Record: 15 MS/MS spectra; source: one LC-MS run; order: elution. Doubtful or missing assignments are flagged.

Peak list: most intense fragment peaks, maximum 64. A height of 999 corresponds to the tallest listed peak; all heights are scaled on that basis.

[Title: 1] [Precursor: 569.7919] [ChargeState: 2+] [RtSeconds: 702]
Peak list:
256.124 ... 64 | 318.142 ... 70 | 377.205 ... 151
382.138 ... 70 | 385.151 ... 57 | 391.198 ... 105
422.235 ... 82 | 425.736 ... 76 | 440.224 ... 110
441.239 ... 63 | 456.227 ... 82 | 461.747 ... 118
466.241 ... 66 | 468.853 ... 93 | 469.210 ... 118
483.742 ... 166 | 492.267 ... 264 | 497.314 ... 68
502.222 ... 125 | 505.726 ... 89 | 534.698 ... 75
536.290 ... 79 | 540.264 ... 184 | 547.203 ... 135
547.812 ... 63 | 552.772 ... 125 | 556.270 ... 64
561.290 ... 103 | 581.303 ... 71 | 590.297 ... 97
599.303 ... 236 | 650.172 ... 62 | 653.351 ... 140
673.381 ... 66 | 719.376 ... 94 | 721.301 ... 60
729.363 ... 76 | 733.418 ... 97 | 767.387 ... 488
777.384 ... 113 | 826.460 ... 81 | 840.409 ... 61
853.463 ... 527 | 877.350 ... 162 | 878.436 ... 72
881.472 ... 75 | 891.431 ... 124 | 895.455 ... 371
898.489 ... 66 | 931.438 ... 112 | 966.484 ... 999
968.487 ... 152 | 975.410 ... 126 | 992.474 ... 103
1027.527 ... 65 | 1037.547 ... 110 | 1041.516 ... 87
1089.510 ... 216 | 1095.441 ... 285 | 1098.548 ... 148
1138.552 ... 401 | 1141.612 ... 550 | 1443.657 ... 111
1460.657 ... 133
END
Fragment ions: 377.205 is y3; 540.264 is y4; 653.351 is y5; 767.387 is y6; 895.455 is y7; 966.484 is y8; 483.742 is y8^2+; 599.303 is b6; 891.431 is b8; 878.436 is y7-NH3; 469.210 is b5-NH3; 581.303 is b6-H2O; 391.198 is NLY internal
Best hit: TAAQNLYEKT
Confidence in the match: 99%
Close rivals: none close

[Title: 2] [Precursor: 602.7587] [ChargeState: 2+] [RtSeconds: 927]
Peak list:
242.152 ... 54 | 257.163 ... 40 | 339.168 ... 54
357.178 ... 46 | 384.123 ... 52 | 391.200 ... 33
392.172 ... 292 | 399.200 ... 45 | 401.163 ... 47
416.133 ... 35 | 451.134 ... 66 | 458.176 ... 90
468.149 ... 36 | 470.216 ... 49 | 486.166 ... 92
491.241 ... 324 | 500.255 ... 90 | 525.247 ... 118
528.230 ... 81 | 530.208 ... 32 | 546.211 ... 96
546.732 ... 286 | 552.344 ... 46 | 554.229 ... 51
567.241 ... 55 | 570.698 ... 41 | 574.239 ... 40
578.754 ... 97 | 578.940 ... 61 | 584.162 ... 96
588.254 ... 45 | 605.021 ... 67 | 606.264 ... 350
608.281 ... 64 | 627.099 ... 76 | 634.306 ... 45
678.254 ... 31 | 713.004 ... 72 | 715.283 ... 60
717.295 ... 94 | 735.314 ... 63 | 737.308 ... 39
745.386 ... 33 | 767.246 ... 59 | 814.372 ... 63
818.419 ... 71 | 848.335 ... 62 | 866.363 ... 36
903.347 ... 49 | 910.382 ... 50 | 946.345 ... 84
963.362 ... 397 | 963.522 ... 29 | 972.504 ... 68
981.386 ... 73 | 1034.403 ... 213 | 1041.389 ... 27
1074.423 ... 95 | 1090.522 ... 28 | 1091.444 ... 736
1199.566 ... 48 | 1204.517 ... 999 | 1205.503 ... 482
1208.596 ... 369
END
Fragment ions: 392.172 is y3; 491.241 is y4; 606.264 is y5; 735.314 is y6; 866.363 is y7; 963.362 is y8; 1034.403 is y9; 1091.444 is y10; 546.211 is y10^2+; 242.152 is b3; 339.168 is b4; 470.216 is b5; 588.254 is y5-H2O; 717.295 is y6-H2O; 848.335 is y7-H2O; 946.345 is y8-NH3; 1204.517 is p
Best hit: LGAD(-18.01)MEDVC(+57.02)GR
Confidence in the match: 70%
Close rivals: LGADME(-18.01)DVC(+57.02)GR [10%]; something else [20%]
Same sequence; the site is what is uncertain.

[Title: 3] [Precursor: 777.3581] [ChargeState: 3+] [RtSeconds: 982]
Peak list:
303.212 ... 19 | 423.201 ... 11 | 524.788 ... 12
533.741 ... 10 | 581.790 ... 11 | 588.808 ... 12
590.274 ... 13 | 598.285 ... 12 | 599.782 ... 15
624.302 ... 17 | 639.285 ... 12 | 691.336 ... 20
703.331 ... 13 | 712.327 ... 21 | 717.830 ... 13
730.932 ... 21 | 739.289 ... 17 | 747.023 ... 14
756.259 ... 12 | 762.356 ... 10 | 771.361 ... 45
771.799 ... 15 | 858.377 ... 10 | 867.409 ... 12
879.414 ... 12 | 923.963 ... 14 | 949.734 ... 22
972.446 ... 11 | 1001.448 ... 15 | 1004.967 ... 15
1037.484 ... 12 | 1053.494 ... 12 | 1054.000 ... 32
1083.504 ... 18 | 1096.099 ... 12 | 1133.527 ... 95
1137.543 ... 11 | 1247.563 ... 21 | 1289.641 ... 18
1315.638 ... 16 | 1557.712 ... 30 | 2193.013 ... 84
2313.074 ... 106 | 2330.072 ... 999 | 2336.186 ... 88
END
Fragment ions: 303.212 is y2; 1133.527 is y9; 1247.563 is y10; 867.409 is y14^2+; 1053.494 is y17^2+; 2193.013 is y18; 1083.504 is b9; 712.327 is b12^2+; 879.414 is b8-H2O; 533.741 is b9-NH3^2+; 590.274 is b10-H2O^2+; 639.285 is b11-NH3^2+; 771.361 is p-H2O^3+; 2330.072 is p
Best hit: HSVC(+57.02)IN(+0.98)GKWNPEVDC(+57.02)TEKR
Confidence in the match: 75%
Close rivals: something else [25%]

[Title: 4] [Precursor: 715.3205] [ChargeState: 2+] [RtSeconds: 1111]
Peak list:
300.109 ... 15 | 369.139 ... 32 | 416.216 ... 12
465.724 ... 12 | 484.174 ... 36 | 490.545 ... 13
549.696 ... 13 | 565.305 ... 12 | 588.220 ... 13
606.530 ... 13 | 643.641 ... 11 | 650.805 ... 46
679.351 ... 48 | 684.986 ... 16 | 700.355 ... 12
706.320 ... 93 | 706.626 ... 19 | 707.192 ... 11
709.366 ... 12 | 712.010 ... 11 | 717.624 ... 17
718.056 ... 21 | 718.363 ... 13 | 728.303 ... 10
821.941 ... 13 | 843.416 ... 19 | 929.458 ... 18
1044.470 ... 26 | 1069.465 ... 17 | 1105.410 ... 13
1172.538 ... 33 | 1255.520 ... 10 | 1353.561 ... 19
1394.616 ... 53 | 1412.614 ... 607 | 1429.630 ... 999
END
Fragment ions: 565.305 is y4; 679.351 is y6; 929.458 is y8; 1044.470 is y9; 1172.538 is y10; 588.220 is b5; 1255.520 is b11; 369.139 is b3-NH3; 484.174 is b4-NH3; 706.320 is p-H2O^2+; 1429.630 is p
Best hit: QEQDSYGGKFDR
Confidence in the match: 90%
Close rivals: none close

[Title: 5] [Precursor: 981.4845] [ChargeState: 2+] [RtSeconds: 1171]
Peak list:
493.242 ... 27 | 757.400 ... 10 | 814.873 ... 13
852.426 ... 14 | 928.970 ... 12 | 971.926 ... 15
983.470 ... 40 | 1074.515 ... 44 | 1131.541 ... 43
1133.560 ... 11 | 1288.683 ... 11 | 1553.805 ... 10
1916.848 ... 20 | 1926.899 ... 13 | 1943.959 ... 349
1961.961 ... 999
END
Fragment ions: 1074.515 is y9; 493.242 is b4-H2O; 1961.961 is p
Best hit: (+57.02)-EPQVYTLPPSREEMTK
Confidence in the match: 30%
Close rivals: E(+57.02)PQVYTLPPSREEMTK [5%]; something else [65%]
Same sequence; the site is what is uncertain.

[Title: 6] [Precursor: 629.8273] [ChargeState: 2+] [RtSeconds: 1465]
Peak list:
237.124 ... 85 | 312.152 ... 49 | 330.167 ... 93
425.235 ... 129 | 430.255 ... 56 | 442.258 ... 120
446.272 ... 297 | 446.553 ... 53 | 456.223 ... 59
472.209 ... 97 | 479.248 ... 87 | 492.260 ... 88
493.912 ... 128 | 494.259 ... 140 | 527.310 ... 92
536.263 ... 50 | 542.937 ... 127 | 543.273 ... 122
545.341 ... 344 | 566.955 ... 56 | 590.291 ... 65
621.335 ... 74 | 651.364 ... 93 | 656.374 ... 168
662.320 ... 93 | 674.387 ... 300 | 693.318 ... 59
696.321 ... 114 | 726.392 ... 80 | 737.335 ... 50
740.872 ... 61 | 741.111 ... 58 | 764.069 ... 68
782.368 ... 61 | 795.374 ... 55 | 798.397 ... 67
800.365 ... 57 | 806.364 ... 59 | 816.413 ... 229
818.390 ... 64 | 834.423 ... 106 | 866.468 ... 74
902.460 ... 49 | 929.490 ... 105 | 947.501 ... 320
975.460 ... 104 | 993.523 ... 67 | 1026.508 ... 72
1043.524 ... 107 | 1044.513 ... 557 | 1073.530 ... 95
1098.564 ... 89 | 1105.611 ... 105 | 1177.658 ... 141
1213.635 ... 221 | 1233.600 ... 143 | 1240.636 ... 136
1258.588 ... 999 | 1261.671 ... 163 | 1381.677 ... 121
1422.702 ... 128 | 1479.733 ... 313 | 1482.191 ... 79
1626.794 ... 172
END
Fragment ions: 446.272 is y4; 545.341 is y5; 674.387 is y6; 834.423 is y7; 947.501 is y8; 1044.513 is y9; 312.152 is b3; 425.235 is b4; 656.374 is y6-H2O; 816.413 is y7-H2O; 929.490 is y8-H2O; 1026.508 is y9-H2O; 795.374 is b7-H2O
Best hit: TLN(-17.03)IC(+57.02)EVGTIR
Confidence in the match: 75%
Close rivals: something else [25%]

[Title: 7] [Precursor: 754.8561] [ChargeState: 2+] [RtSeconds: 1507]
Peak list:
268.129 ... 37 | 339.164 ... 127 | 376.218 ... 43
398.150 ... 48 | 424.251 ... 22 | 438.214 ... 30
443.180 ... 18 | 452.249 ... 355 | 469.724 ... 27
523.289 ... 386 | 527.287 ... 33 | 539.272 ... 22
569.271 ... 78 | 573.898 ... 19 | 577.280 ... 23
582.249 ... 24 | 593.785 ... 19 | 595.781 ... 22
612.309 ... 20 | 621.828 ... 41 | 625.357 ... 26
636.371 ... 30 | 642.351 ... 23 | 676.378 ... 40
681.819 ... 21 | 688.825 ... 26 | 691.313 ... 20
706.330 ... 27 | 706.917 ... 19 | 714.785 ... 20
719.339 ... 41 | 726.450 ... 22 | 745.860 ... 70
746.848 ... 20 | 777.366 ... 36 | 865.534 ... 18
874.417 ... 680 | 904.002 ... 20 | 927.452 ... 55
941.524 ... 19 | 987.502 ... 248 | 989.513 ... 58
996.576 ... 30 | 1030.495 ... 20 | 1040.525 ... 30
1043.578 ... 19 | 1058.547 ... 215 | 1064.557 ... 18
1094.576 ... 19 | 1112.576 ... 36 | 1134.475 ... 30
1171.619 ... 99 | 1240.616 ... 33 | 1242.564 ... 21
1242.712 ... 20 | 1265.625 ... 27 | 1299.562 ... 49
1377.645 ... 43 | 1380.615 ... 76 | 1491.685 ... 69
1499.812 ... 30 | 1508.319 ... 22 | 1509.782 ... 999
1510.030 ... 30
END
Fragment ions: 376.218 is y3; 539.272 is y4; 927.452 is y7; 1040.525 is y8; 1240.616 is y10; 1377.645 is y11; 398.150 is b3; 719.339 is b6; 745.860 is p-H2O^2+
Best hit: MHEALHNHYTQK
Confidence in the match: 75%
Close rivals: something else [25%]

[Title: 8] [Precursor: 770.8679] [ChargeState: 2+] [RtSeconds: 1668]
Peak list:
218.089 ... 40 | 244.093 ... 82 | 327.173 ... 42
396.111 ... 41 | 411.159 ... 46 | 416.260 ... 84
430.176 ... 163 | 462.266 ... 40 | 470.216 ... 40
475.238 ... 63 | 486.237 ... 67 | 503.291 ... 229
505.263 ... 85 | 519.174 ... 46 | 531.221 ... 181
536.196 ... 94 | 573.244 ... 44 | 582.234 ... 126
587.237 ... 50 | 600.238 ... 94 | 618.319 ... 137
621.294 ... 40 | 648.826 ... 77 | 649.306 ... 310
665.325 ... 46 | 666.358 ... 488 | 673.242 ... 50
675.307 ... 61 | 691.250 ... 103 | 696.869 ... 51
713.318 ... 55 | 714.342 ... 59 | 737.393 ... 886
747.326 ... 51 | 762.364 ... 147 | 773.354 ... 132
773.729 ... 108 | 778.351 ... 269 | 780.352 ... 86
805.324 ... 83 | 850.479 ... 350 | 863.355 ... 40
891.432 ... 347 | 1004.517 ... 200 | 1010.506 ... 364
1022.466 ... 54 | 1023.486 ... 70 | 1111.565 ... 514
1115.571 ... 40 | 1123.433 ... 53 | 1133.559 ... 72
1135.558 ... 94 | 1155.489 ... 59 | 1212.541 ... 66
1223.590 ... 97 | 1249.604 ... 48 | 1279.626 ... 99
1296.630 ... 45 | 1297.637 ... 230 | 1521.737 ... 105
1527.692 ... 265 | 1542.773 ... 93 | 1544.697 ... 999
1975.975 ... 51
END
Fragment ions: 416.260 is y3; 503.291 is y4; 666.358 is y5; 737.393 is y6; 850.479 is y7; 1010.506 is y8; 1111.565 is y9; 1297.637 is y10; 244.093 is b2; 430.176 is b3; 531.221 is b4; 691.250 is b5; 1279.626 is y10-H2O; 673.242 is b5-H2O
Best hit: (+57.02)-GEWTC(+57.02)IAYSQLR
Confidence in the match: 70%
Close rivals: something else [30%]

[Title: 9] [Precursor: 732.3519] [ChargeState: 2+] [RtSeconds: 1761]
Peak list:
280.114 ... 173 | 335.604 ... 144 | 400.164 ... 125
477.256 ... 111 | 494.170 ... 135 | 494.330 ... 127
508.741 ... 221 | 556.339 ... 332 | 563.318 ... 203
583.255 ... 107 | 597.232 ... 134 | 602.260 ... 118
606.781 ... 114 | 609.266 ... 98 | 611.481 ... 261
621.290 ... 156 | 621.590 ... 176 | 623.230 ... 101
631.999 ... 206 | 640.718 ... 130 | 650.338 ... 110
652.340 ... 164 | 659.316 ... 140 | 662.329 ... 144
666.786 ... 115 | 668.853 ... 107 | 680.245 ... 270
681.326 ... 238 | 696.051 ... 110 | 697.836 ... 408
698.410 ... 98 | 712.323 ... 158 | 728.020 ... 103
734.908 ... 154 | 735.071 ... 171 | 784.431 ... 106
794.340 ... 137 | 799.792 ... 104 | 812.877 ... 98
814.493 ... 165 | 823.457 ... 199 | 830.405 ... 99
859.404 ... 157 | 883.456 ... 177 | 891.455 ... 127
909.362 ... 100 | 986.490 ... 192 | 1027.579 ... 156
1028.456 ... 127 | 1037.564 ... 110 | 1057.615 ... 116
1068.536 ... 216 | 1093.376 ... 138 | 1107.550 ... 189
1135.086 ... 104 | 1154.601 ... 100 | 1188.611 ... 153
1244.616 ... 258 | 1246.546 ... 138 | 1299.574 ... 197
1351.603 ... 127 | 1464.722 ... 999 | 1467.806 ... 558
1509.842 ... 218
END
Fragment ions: 556.339 is y6; 823.457 is y9; 652.340 is y13^2+; 494.170 is b4; 1246.546 is b12; 477.256 is y10-NH3^2+; 623.230 is b5-H2O; 680.245 is b6-H2O; 1299.574 is b13-H2O; 280.114 is a2
Best hit: C(+57.02)FEGFGID(-18.01)GPAIAK
Confidence in the match: 35%
Close rivals: something else [65%]

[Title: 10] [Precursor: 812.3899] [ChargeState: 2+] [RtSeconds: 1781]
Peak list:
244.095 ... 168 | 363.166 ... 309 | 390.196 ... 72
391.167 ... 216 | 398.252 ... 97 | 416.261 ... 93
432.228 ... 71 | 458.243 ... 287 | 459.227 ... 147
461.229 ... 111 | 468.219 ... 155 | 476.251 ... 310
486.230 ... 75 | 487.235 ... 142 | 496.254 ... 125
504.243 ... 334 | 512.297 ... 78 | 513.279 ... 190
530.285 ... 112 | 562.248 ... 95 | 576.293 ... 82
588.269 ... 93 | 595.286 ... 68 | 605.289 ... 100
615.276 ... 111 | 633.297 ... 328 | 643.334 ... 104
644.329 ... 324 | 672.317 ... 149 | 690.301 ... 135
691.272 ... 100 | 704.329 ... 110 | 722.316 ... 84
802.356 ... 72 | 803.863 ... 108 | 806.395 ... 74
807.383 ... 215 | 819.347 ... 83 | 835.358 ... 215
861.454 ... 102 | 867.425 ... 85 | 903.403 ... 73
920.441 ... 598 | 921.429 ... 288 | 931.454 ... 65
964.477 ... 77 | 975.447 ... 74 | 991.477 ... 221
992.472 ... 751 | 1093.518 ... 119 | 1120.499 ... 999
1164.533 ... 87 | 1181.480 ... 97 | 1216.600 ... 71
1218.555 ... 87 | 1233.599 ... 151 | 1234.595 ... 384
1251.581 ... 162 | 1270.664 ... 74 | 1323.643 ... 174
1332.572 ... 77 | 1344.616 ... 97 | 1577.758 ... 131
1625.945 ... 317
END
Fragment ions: none made
Best hit: unassigned

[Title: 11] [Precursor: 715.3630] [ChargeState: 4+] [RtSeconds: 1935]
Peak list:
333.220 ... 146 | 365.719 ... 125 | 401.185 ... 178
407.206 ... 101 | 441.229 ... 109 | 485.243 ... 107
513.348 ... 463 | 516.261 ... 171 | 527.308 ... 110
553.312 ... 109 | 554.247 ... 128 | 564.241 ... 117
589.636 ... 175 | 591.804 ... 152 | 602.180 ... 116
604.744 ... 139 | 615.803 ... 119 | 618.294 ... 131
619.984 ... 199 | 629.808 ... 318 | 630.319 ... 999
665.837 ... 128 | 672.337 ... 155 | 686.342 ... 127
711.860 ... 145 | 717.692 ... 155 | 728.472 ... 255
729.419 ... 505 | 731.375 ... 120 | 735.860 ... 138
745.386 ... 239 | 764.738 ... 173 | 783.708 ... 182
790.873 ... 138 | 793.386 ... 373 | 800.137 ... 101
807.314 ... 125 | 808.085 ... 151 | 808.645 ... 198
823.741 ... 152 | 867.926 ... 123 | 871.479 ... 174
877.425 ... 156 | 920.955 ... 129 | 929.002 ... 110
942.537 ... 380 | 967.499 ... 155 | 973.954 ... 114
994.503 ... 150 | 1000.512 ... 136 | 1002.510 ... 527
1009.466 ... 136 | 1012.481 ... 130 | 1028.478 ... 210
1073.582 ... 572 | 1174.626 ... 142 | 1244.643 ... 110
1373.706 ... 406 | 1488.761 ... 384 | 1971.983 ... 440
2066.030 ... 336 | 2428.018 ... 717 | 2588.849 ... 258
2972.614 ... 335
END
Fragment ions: 513.348 is y4; 729.419 is y6; 942.537 is y9; 1073.582 is y10; 2066.030 is y19; 630.319 is b5; 793.386 is b6; 629.808 is b11^2+; 686.342 is b12^2+; 735.860 is y13-NH3^2+; 485.243 is b4-NH3; 1012.481 is b9-H2O
Best hit: KLMEQYGT(-18.01)PNNIDIWMGGVSEPLKR
Confidence in the match: 35%
Close rivals: something else [65%]

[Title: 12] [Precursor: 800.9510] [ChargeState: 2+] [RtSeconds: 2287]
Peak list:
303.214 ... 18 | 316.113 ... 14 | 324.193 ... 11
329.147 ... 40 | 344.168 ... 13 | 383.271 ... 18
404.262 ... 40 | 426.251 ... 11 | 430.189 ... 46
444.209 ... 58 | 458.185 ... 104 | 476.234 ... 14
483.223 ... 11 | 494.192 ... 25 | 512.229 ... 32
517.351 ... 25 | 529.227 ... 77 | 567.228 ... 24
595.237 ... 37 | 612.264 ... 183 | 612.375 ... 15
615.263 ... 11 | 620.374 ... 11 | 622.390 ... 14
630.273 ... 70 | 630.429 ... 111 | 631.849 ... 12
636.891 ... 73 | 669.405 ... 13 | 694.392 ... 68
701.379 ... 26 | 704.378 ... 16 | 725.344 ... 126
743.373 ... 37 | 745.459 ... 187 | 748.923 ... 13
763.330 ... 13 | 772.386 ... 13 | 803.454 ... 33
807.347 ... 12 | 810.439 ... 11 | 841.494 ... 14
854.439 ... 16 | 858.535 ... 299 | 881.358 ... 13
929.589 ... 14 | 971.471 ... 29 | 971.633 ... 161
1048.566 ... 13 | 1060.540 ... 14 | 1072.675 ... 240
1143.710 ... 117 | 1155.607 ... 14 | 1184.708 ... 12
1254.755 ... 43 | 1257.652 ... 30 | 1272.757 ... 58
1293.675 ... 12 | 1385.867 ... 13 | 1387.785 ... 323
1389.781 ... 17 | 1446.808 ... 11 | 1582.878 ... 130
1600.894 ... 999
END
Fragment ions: 303.214 is y2; 404.262 is y3; 517.351 is y4; 630.429 is y5; 745.459 is y6; 858.535 is y7; 971.633 is y8; 1072.675 is y9; 1143.710 is y10; 1272.757 is y11; 636.891 is y11^2+; 1387.785 is y12; 694.392 is y12^2+; 329.147 is b3; 458.185 is b4; 529.227 is b5; 630.273 is b6; 971.471 is b9; 1254.755 is y11-H2O; 612.264 is b6-H2O; 725.344 is b7-H2O; 1600.894 is p; 316.113 is DEA internal
Best hit: (+57.02)-GVDEATIIDILTKR
Confidence in the match: 70%
Close rivals: something else [30%]

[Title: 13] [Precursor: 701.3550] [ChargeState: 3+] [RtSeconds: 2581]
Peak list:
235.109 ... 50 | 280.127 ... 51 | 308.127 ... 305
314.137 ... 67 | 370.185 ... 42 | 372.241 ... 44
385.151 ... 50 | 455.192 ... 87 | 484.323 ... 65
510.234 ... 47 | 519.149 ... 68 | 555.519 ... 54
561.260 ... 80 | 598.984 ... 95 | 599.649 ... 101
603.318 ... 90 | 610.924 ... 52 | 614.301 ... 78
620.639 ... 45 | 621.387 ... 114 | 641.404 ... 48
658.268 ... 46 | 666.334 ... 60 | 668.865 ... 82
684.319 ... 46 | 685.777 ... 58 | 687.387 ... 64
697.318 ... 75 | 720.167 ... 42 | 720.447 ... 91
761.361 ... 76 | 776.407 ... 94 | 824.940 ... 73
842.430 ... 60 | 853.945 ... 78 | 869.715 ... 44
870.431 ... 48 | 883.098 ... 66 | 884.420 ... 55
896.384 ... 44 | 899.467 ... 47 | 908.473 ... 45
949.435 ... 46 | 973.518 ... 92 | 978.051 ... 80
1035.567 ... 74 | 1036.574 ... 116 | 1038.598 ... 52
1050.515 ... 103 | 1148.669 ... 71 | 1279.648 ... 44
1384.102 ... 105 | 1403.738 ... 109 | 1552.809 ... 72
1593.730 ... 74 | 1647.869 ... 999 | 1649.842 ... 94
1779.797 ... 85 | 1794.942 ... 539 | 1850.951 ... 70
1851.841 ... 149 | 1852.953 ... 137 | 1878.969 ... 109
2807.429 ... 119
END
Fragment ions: 484.323 is y4; 621.387 is y5; 720.447 is y6; 1035.567 is y8; 1148.669 is y9; 1647.869 is y13; 1794.942 is y14; 598.984 is y14^3+; 308.127 is b2; 455.192 is b3; 1403.738 is y11-H2O; 280.127 is a2; 314.137 is PES internal
Best hit: (+57.02)-SYFPESWLWEVHLVPR
Confidence in the match: 35%
Close rivals: something else [65%]

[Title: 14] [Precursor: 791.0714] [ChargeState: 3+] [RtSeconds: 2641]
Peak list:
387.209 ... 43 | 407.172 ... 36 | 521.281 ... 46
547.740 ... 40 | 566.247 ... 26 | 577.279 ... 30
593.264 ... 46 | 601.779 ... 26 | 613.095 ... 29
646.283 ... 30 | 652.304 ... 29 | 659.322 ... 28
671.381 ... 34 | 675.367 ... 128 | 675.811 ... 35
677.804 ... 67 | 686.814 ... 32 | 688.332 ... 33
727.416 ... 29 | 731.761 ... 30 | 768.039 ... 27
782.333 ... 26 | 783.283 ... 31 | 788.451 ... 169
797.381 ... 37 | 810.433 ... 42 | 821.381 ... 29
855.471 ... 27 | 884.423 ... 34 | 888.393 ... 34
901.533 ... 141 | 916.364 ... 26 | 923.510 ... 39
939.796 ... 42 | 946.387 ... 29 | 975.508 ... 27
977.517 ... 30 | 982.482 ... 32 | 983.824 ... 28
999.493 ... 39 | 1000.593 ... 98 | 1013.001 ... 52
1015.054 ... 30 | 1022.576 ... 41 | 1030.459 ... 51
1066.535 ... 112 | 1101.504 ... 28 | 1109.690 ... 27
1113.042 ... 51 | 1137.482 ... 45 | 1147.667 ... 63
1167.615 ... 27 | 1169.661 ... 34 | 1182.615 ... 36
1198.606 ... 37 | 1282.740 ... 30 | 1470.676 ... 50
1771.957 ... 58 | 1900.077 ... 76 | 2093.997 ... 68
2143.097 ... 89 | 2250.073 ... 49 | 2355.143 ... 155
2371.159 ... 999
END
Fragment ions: none made
Best hit: none found

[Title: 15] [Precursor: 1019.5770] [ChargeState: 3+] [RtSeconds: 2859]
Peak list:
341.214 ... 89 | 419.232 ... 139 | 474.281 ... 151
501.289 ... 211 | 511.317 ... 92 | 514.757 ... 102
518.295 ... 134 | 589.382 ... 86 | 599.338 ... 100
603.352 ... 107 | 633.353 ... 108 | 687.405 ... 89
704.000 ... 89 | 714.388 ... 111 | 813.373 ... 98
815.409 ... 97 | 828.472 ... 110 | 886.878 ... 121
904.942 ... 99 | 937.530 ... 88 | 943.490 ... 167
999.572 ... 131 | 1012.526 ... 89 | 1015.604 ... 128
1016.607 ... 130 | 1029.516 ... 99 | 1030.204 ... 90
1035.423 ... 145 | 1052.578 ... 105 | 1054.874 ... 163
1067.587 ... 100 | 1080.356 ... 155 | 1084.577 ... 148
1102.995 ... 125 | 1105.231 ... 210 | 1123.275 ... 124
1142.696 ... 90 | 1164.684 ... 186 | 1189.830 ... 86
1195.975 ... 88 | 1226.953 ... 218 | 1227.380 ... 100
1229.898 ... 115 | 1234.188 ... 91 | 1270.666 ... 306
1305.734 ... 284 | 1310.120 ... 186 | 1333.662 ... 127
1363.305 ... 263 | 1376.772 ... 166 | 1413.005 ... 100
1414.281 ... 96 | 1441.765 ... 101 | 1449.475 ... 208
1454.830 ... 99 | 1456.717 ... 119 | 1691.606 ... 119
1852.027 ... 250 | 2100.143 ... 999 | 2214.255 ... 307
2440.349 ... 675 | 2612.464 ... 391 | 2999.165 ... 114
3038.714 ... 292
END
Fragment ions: 2100.143 is y18; 2440.349 is y21; 1305.734 is y23^2+; 937.530 is y25^3+; 518.295 is b5; 714.388 is b7-NH3; 419.232 is FSLA internal
Best hit: VFSLAVNLIAIDSQVLC(+57.02)GAVK(+57.02)WLILEK
Confidence in the match: 20%
Close rivals: VFSLAVNLIAIDSQVLC(+57.02)GAVKWLILE(+57.02)K [10%]; VFSLAVNLIAID(+57.02)SQVLC(+57.02)GAVKWLILEK [5%]; something else [65%]
Same sequence; the site is what is uncertain.

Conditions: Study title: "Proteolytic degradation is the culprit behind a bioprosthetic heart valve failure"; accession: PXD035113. The biological material was derived from Homo sapiens. Proteins were proteolysed with trypsin. Measurements were performed with maXis as the instrument.